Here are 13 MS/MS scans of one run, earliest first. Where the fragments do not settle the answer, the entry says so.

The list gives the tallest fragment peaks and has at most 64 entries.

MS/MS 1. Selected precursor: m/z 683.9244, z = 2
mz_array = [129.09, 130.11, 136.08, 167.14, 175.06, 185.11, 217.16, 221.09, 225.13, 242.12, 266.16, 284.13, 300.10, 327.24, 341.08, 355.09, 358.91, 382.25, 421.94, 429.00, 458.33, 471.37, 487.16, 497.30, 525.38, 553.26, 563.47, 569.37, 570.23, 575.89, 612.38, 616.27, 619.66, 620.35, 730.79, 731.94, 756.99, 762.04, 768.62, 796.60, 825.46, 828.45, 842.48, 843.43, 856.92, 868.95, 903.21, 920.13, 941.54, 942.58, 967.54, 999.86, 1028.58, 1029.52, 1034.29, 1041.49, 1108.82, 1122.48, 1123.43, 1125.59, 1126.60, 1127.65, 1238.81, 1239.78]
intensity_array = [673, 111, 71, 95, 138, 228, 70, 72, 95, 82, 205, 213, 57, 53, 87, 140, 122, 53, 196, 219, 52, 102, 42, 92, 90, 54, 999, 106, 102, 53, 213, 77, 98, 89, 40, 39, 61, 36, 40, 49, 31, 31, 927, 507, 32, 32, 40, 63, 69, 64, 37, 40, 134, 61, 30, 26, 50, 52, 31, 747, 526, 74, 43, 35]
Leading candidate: KLPSVPESLLKR (near certain)
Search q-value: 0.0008 | Order not fixed by the main ion series: P6-E7, S8-K11
Fragment assignments: y1 (175.06); y5 (616.27); y7 (842.48); y7++ (421.94); y8 (941.54); y8++ (471.37); y9 (1028.58); y10 (1125.59); y10++ (563.47); y11 (1238.81); y11++ (620.35); b2 (242.12); b5 (525.38); y7-NH3 (825.46); b2-NH3 (225.13); a5 (497.30); y7 isotope (843.43); y9 isotope (1029.52); y10 isotope (1126.60); y11 isotope (1239.78)

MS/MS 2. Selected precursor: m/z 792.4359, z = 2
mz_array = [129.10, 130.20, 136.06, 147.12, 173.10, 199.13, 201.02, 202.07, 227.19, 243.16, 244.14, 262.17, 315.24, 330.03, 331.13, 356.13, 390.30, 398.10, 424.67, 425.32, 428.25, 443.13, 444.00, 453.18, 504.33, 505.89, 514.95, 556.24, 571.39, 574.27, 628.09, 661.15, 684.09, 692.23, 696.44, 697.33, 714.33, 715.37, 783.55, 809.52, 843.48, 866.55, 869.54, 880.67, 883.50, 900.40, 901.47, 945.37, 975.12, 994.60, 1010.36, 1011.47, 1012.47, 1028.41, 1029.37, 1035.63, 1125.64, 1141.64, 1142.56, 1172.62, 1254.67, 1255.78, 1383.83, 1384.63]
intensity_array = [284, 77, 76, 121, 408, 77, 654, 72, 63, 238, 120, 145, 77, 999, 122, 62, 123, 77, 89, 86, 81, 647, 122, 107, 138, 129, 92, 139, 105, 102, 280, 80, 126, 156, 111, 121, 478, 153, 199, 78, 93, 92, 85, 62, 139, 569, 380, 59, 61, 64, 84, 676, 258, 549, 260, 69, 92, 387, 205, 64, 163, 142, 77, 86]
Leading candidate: SLELIQGEPLNKDK (near certain)
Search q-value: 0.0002 | Order not fixed by the main ion series: S1-L2, P9-L10
Fragment assignments: y1 (147.12); y2 (262.17); y3 (390.30); y4 (504.33); y6 (714.33); y7 (843.48); y8 (900.40); y9 (1028.41); y9++ (514.95); y10 (1141.64); y10++ (571.39); y11 (1254.67); y11++ (628.09); y12 (1383.83); y12++ (692.23); b2 (201.02); b3 (330.03); b4 (443.13); b5 (556.24); y1-H2O (129.10); y6-NH3 (697.33); y9-H2O (1010.36); y9-NH3 (1011.47); y9-H2O++ (505.89); a2 (173.10); parent-H2O++ (783.55); b4 isotope (444.00); y6 isotope (715.37); y8 isotope (901.47); y9-NH3 isotope (1012.47); y9 isotope (1029.37); y10 isotope (1142.56); y11 isotope (1255.78)

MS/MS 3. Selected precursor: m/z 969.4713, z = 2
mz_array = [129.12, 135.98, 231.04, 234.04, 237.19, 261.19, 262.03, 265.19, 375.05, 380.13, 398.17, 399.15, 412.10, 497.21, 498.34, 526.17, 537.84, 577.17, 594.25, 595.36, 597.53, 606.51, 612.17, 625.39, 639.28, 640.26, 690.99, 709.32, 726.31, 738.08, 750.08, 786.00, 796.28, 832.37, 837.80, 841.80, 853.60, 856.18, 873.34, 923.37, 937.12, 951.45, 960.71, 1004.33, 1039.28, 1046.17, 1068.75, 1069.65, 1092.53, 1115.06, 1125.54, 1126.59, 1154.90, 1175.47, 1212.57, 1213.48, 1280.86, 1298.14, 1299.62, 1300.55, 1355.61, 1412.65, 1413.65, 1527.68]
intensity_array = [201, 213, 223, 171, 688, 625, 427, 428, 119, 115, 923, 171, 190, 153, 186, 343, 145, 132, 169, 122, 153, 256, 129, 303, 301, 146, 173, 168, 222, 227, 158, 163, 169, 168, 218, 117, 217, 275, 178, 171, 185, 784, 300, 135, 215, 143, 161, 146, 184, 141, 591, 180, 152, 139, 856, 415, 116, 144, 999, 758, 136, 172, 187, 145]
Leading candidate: TYFNLSSGSQDIQVHGGK (likely); or TYFNLSSGSQDLQVHGGK (long shot)
Fragment assignments (top candidate): y3 (261.19); y4 (398.17); y5 (497.21); y6 (625.39); y11 (1125.54); y12 (1212.57); y13 (1299.62); y14 (1412.65); b2 (265.19); b3 (412.10); b4 (526.17); b5 (639.28); b6 (726.31); y1-H2O (129.12); y4-H2O (380.13); b6-NH3 (709.32); b7-NH3 (796.28); a2 (237.19); a13 (1413.65); parent-H2O++ (960.71); immonium Y (135.98); y4 isotope (399.15); b5 isotope (640.26); y11 isotope (1126.59); y12 isotope (1213.48); y13 isotope (1300.55)

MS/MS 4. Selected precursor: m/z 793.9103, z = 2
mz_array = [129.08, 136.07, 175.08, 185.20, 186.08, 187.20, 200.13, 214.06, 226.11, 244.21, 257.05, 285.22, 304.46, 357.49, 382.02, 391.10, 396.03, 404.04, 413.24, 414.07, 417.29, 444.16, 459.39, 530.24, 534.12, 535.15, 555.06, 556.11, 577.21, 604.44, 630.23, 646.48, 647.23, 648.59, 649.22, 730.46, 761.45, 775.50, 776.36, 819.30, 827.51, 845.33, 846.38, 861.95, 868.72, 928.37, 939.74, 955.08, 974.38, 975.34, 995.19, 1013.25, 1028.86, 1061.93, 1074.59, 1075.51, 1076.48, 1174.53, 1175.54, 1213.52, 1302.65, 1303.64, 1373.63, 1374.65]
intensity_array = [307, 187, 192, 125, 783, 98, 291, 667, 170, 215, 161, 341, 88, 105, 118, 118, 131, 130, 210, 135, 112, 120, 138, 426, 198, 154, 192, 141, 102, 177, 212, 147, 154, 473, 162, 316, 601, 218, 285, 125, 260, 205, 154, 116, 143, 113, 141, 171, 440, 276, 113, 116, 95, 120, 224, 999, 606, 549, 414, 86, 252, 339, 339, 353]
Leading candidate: NVAQVTEDTVLQNR (near certain)
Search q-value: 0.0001 | Order not fixed by the main ion series: N1-V2, T9-V10, Q12-N13
Fragment assignments: y1 (175.08); y3 (417.29); y4 (530.24); y6 (730.46); y7 (845.33); y8 (974.38); y9 (1075.51); y10 (1174.53); y11 (1302.65); y12 (1373.63); b2 (214.06); b3 (285.22); b4 (413.24); a2 (186.08); a3 (257.05); y8 isotope (975.34); y9 isotope (1076.48); y10 isotope (1175.54); y12 isotope (1374.65)

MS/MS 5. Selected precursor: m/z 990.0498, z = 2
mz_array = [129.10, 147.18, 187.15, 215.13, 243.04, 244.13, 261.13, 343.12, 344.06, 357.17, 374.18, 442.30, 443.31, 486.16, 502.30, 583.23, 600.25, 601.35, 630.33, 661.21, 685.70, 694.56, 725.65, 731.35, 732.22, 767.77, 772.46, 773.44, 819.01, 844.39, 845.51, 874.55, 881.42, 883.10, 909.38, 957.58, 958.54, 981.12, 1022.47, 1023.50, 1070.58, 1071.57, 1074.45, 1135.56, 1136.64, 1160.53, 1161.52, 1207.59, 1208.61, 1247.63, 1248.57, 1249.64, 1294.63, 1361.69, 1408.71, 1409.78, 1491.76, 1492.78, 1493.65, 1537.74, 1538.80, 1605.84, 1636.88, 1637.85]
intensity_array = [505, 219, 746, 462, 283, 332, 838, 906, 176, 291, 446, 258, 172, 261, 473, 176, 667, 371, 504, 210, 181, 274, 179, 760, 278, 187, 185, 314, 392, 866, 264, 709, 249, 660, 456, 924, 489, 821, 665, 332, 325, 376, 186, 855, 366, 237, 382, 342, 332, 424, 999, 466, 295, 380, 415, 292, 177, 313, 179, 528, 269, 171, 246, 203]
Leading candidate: TIQVENSHIILTGAGALNK (near certain)
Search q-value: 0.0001 | Order not fixed by the main ion series: T1-I2, G13-A14
Fragment assignments: y1 (147.18); y2 (261.13); y3 (374.18); y5 (502.30); y7 (630.33); y8 (731.35); y9 (844.39); y10 (957.58); y11 (1070.58); y12 (1207.59); y13 (1294.63); y14 (1408.71); y15 (1537.74); y16 (1636.88); y16++ (819.01); y17++ (883.10); b2 (215.13); b3 (343.12); b4 (442.30); b7 (772.46); b8 (909.38); b9 (1022.47); b10 (1135.56); b11 (1248.57); b15++ (767.77); b16 (1605.84); y1-H2O (129.10); y2-H2O (243.04); y3-NH3 (357.17); a2 (187.15); a8 (881.42); parent-H2O++ (981.12); y8 isotope (732.22); y9 isotope (845.51); y10 isotope (958.54); b9 isotope (1023.50); b10 isotope (1136.64); b11 isotope (1249.64); y14 isotope (1409.78); y15 isotope (1538.80); y16 isotope (1637.85)

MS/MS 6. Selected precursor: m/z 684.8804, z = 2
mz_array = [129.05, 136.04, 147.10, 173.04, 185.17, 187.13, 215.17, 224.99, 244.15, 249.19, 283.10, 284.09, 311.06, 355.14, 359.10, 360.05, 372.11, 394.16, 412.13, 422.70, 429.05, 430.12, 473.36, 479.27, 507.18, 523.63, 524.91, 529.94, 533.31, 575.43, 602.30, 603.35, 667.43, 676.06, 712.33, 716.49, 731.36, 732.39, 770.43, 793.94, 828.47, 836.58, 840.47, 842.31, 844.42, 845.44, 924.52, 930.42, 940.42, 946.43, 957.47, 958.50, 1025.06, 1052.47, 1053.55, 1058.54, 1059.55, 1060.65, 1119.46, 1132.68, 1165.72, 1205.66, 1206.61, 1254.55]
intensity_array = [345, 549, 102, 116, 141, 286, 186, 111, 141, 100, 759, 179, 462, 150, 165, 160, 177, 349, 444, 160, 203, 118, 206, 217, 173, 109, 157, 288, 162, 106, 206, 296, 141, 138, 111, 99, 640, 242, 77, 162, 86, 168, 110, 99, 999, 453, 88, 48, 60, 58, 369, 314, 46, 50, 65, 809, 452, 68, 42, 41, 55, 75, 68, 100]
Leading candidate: YFTIIEELRGK (near certain)
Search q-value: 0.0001 | Order not fixed by the main ion series: Y1-F2, L8-R9
Fragment assignments: y1 (147.10); y4 (473.36); y5 (602.30); y6 (731.36); y7 (844.42); y7++ (422.70); y8 (957.47); y8++ (479.27); y9 (1058.54); y9++ (529.94); b2 (311.06); b3 (412.13); b9 (1165.72); y1-H2O (129.05); y2-NH3 (187.13); y8-NH3 (940.42); b3-H2O (394.16); b4-H2O (507.18); a2 (283.10); parent-H2O++ (676.06); y6 isotope (732.39); y7 isotope (845.44); y9 isotope (1059.55)

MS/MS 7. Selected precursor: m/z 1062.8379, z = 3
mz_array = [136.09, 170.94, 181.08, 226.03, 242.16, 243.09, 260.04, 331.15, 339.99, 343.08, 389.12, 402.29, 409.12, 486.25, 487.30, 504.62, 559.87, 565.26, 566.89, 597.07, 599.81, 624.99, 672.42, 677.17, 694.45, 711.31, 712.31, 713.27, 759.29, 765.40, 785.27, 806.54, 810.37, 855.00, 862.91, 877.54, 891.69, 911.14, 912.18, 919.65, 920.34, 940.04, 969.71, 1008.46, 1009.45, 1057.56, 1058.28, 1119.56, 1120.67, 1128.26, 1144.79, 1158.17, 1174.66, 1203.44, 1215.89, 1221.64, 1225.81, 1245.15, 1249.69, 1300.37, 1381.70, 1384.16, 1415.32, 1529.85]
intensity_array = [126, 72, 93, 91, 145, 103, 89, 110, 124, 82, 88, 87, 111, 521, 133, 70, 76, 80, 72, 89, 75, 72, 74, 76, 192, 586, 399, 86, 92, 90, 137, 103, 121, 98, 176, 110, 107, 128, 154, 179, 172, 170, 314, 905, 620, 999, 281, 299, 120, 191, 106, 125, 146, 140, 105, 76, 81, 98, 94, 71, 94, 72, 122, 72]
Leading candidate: TSAYESIDQHDNFTDNVLQPTVPQPNQK (very likely)
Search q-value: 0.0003 | Source protein: Phosphatidylinositol-binding clathrin assembly protein (picalml.L, A0A8J1LIZ7) | Taxon: Xenopus laevis | Order not fixed by the main ion series: T1-A3, Y4-H10, D11-D15, L18-Q19, P20-T21, P23-Q24, N26-K28
Fragment assignments: y3 (389.12); y4 (486.25); y6 (711.31); y7 (810.37); y9 (1008.46); y9++ (504.62); y11 (1249.69); b3 (260.04); b10++ (566.89); b15++ (862.91); b16++ (919.65); b17++ (969.71); y10-NH3 (1119.56); y10-H2O++ (559.87); b2-H2O (170.94); b3-H2O (242.16); immonium Y (136.09); y4 isotope (487.30); y9 isotope (1009.45); y10-NH3 isotope (1120.67)

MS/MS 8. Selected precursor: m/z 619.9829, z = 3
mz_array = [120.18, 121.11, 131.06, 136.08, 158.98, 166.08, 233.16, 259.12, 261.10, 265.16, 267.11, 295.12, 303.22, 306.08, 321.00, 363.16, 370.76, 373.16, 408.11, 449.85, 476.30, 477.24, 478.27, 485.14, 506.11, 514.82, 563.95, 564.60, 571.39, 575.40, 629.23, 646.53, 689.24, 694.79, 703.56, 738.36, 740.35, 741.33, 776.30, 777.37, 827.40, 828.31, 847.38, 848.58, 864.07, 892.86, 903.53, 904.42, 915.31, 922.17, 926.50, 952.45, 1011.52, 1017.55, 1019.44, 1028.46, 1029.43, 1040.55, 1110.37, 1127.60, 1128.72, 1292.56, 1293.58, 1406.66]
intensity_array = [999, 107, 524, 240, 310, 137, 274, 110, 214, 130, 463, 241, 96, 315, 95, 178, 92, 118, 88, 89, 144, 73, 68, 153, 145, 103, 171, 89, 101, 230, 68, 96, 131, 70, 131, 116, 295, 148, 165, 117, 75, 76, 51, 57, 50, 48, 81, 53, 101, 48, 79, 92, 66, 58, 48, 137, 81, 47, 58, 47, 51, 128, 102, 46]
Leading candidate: SAFFLSNGMYPHKLVF (near certain)
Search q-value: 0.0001 | Order not fixed by the main ion series: S1-A2, S6-M9, P11-H12, K13-L14
Fragment assignments: y1 (166.08); y2 (265.16); y4 (506.11); y6 (740.35); y6++ (370.76); y7 (903.53); y11 (1292.56); y12++ (703.56); b2 (158.98); b3 (306.08); b15++ (847.38); a2 (131.06); immonium F (120.18); immonium Y (136.08); y6 isotope (741.33); y7 isotope (904.42); y11 isotope (1293.58)

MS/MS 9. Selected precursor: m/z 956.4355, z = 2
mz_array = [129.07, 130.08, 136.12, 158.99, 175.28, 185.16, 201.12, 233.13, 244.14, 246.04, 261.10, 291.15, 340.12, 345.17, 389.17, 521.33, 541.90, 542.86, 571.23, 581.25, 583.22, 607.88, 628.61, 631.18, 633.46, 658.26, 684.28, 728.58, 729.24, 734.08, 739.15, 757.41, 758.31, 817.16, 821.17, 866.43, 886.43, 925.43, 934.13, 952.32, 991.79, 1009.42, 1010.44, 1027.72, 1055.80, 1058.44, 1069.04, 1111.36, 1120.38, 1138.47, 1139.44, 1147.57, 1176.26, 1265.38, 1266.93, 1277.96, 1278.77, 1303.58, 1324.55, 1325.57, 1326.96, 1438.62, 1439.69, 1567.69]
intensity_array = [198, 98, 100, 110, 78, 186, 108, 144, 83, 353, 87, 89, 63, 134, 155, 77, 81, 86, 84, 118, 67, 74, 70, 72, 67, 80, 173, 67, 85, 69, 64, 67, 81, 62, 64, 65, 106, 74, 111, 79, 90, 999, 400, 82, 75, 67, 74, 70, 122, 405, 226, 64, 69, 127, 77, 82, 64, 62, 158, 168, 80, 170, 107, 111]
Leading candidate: MNVENWEPVEYFQAR (near certain)
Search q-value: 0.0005 | Source protein: Sulfotransferase (MGC85017, Q5EAW0) | Taxon: Xenopus laevis | Order not fixed by the main ion series: M1-V3, P8-E10, F12-R15
Fragment assignments: y4 (521.33); y5 (684.28); y8 (1009.42); y9 (1138.47); y10 (1324.55); y11 (1438.62); y12 (1567.69); b3 (345.17); b5-NH3 (571.23); b6-NH3 (757.41); b2 or y2 (246.04); immonium Y (136.12); immonium W (158.99); y8 isotope (1010.44); y9 isotope (1139.44); y11 isotope (1439.69)

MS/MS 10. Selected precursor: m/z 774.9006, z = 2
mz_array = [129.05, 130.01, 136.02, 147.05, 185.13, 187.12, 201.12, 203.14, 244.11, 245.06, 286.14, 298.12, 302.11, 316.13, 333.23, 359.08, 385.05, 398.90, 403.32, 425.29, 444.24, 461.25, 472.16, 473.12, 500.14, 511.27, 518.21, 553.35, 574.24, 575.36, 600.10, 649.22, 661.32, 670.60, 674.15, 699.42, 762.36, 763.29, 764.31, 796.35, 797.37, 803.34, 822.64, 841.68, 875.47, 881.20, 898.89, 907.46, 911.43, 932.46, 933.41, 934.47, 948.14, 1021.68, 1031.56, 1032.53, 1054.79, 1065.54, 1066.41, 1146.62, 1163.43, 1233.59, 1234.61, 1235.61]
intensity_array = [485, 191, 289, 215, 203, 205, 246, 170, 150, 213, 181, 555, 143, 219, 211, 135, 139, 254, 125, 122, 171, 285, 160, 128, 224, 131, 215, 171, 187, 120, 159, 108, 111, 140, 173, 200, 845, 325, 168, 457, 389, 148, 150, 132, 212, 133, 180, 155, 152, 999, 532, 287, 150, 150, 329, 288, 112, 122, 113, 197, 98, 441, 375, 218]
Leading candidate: DSISDVGIGMLQSVK (near certain)
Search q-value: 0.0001 | Source protein: Alkylglycerone-phosphate synthase (agps.S, A0A8J1LZF1) | Taxon: Xenopus laevis | Order not fixed by the main ion series: D1-S2, G9-M10, S13-V14
Fragment assignments: y1 (147.05); y3 (333.23); y4 (461.25); y5 (574.24); y7 (762.36); y8 (875.47); y9 (932.46); y10 (1031.56); y11 (1146.62); y12 (1233.59); b2 (203.14); b3 (316.13); b5 (518.21); y1-H2O (129.05); y4-NH3 (444.24); b2-H2O (185.13); b3-H2O (298.12); b4-H2O (385.05); b5-H2O (500.14); b7 or y13++ (674.15); y7 isotope (763.29); y9 isotope (933.41); y12 isotope (1234.61)

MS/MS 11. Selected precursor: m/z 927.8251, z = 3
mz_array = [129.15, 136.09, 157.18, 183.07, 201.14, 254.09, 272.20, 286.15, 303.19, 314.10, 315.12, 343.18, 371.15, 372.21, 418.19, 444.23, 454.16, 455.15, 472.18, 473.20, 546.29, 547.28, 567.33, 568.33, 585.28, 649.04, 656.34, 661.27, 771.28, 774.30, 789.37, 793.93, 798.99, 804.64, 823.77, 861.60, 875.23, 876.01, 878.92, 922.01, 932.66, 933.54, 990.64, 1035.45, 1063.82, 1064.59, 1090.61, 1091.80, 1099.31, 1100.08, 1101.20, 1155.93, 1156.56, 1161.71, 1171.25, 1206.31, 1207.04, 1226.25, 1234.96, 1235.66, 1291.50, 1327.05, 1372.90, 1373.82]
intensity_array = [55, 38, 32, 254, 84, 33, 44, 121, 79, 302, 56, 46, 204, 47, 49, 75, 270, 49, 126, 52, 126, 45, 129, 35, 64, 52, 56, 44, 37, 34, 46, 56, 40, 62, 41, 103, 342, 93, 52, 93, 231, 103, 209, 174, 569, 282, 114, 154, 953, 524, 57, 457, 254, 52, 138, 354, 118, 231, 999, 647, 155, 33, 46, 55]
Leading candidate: (ac)-SALGTLAFDDYGRPFIIIKDQDRK (near certain)
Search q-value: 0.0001 | Source protein: T-complex protein 1 subunit epsilon (cct5.S, Q7ZTM0) | Taxon: Xenopus laevis | Order not fixed by the main ion series: S1-A2, F8-D9, Y11-R13, P14-I18, R23-K24
Fragment assignments: y2 (303.19); y3 (418.19); y4 (546.29); y5 (661.27); y6 (789.37); y11 (1372.90); y14++ (875.23); y15++ (932.66); y17++ (1063.82); y18++ (1099.31); y19++ (1155.93); y20++ (1206.31); y20+++ (804.64); y21++ (1234.96); y22++ (1291.50); b2 (201.14); b3 (314.10); b4 (371.15); b5 (472.18); b6 (585.28); b7 (656.34); y1-H2O (129.15); y6-H2O (771.28); b2-H2O (183.07); b5-H2O (454.16); b6-H2O (567.33); a4 (343.18); a5 (444.23); a3 or y2-NH3 (286.15); parent-H2O+++ (922.01); immonium Y (136.09); b4 isotope (372.21); b5-H2O isotope (455.15); b5 isotope (473.20); y4 isotope (547.28); b6-H2O isotope (568.33)

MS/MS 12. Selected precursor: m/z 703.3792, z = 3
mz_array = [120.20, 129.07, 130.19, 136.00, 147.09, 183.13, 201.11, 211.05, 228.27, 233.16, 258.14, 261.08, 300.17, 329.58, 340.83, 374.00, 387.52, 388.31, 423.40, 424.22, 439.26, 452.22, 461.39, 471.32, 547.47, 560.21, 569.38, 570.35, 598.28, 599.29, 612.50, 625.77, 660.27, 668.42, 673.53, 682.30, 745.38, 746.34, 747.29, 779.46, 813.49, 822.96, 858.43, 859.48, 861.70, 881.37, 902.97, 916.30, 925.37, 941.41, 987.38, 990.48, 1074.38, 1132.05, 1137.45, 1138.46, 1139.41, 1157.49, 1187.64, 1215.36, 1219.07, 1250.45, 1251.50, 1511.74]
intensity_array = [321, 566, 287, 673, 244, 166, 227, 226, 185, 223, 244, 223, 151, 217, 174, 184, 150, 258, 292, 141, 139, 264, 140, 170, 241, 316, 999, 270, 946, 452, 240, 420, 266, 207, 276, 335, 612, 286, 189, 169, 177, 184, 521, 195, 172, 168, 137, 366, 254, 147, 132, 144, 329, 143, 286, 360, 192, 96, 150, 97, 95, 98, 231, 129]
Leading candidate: KDRFQDMTDILFPLIQK (near certain)
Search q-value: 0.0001 | Source protein: LOC100037132 protein (ecpas.L, A2RV60) | Taxon: Xenopus laevis | Order not fixed by the main ion series: D2-D6, T8-D9, P13-L14, I15-Q16
Fragment assignments: y1 (147.09); y3 (388.31); y5 (598.28); y6 (745.38); y7 (858.43); y10 (1187.64); y11++ (660.27); y16++ (990.48); b7++ (461.39); b9 (1137.45); b9++ (569.38); b10 (1250.45); b10++ (625.77); b11++ (682.30); y1-H2O (129.07); y2-NH3 (258.14); b9-H2O++ (560.21); immonium F (120.20); y5 isotope (599.29); y6 isotope (746.34); y7 isotope (859.48)

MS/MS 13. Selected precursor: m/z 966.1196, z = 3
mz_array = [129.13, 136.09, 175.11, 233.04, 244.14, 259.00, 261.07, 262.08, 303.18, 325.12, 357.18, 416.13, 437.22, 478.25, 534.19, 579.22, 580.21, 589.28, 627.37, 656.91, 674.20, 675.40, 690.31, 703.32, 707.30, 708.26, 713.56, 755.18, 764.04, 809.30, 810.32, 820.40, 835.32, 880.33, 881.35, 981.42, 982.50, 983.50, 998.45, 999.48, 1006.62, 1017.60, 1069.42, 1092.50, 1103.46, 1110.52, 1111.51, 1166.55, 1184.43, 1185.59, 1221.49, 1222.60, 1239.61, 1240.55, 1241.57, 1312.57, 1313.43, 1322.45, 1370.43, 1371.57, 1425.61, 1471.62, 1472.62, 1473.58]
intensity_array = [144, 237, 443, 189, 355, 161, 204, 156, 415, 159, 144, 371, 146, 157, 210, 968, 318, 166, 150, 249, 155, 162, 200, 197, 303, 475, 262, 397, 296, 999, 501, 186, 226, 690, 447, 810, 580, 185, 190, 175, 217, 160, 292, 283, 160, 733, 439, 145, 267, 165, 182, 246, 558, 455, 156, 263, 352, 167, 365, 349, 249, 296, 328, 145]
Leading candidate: IGFFNQQYADQLTMEETATEYLQR (near certain)
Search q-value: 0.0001 | Order not fixed by the main ion series: I1-F4, N5-Q6, E20-Y21
Fragment assignments: y1 (175.11); y2 (303.18); y3 (416.13); y5 (708.26); y6 (809.30); y7 (880.33); y8 (981.42); y9 (1110.52); y10 (1239.61); y11 (1370.43); y12 (1471.62); b4++ (233.04); b6 (707.30); b7 (835.32); b8 (998.45); b9 (1069.42); b10 (1184.43); b11 (1312.57); b11++ (656.91); b12 (1425.61); b12++ (713.56); b13++ (764.04); y9-H2O (1092.50); y10-H2O (1221.49); b10-H2O (1166.55); b14-H2O++ (820.40); a4 (437.22); y4 or b5 (579.22); y5-H2O or b6-NH3 (690.31); immonium Y (136.09); y6 isotope (810.32); y7 isotope (881.35); y8 isotope (982.50); y9 isotope (1111.51); b10 isotope (1185.59); y10 isotope (1240.55); y11 isotope (1371.57); y12 isotope (1472.62)

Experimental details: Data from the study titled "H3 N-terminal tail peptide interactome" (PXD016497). The sample was taken from Xenopus laevis. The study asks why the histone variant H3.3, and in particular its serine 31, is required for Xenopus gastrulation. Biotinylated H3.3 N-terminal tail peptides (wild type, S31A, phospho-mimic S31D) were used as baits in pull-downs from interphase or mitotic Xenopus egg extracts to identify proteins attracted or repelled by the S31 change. Sample conditions: material: egg extract; extract: biotinylated H3.3 N-terminal tail peptide pull-down, streptavidin beads. The proteins underwent trypsin digestion. The instrument in this experiment was Orbitrap Fusion; ions were fragmented by HCD. Low-resolution MS/MS; allow 0.5 m/z on fragment masses.